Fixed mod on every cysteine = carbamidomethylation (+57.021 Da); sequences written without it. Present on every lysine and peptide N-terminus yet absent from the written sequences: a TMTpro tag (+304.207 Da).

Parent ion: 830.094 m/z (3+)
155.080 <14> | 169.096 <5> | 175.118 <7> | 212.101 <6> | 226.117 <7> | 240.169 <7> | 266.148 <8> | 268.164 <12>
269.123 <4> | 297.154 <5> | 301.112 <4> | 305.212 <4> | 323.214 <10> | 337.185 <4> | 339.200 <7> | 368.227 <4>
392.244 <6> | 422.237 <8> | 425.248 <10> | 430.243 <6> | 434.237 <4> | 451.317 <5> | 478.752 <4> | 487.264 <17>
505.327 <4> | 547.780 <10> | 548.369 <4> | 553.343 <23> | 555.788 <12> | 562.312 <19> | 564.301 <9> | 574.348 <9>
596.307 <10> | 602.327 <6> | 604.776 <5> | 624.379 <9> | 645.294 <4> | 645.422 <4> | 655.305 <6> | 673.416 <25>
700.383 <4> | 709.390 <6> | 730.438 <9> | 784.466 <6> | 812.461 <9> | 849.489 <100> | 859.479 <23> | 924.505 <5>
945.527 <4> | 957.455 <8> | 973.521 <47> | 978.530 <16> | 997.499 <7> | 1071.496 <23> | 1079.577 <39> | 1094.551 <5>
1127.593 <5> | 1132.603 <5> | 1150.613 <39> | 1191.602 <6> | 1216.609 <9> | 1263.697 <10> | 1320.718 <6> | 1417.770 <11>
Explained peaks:
* 175.118 = y(1) +R
* 553.343 = y(5)
* 624.379 = y(6) +A
* 849.489 = y(8) +PQ
* 425.248 = y(8)²⁺
* 978.530 = y(9) +E
* 1079.577 = y(10) +T
* 1150.613 = y(11) +A
* 1263.697 = y(12) +L
* 1320.718 = y(13) +G
* 1417.770 = y(14) +P
* 709.390 = y(14)²⁺
* 392.244 = b(1) +S
* 505.327 = b(2) +I
* 957.455 = b(6)
* 1071.496 = b(7) +N
* 368.227 = y(3)-NH3
* 1132.603 = y(11)-H2O
* 700.383 = y(14)-H2O²⁺
* 574.348 = b(3)-H3PO4
* 673.416 = b(4)-H3PO4
* 730.438 = b(5)-H3PO4
* 859.479 = b(6)-H3PO4
* 973.521 = b(7)-H3PO4
* 1127.593 = b(9)-H3PO4
* 155.080 = internal-PG
* 169.096 = internal-AP
* 212.101 = internal-NP
* 226.117 = internal-PQ
* 266.148 = internal-PAP
* 268.164 = internal-PGL
* 269.123 = internal-NPG
* 297.154 = internal-PQA
* 301.112 = internal-GEN
* 337.185 = internal-APAP
* 339.200 = internal-PGLA
* 305.212 = cleaved tag
Possible peptides: {"SIS[Phospho]VGENPGLATEPQAPAPIR": "98%"}
Elemental formula: C99[13C]7H176N27[15N]2O37P | Share of listed intensity explained: 73% | Cleavages seen: 13 of 20 | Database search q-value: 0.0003

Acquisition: The sample: fraction: 6. The proteins underwent trypsin digestion. Ions fragmented via HCD.